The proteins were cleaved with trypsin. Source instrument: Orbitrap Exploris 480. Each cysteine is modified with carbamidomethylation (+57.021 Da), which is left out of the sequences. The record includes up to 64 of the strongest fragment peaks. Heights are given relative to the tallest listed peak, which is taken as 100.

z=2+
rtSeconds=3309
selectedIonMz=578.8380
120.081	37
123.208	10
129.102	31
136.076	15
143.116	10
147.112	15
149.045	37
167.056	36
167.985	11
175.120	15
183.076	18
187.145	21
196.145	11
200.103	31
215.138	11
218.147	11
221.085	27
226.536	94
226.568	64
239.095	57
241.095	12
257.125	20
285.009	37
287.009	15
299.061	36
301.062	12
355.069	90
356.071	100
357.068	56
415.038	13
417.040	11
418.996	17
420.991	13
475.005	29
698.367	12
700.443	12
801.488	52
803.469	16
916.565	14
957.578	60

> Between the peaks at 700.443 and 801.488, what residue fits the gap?
For a gap of 101.045, the match is threonine (T), with residue mass 101.048.

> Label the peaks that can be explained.
175.120 [y(1)] | 183.076 [b(2)-NH3] | 200.103 [b(2)] | 257.125 [b(3)] | 700.443 [y(6)] | 801.488 [y(7)] | 957.578 [y(9)]

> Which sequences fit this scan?
- AQGVTLELAVR: confident

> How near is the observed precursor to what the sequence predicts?
Expected m/z 578.8379; deviation +0.2 ppm.

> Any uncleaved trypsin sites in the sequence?
No missed sites.

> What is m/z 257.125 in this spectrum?
The m/z 257.125 peak is b(3), meaning the first 3 residues (AQG), charge 1+.

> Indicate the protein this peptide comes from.
Coatomer subunit gamma (DAEQUDRAFT_662603, A0A165TC04, Daedalea quercina), residues 900 to 910; it is shared, with other genes numbering 1.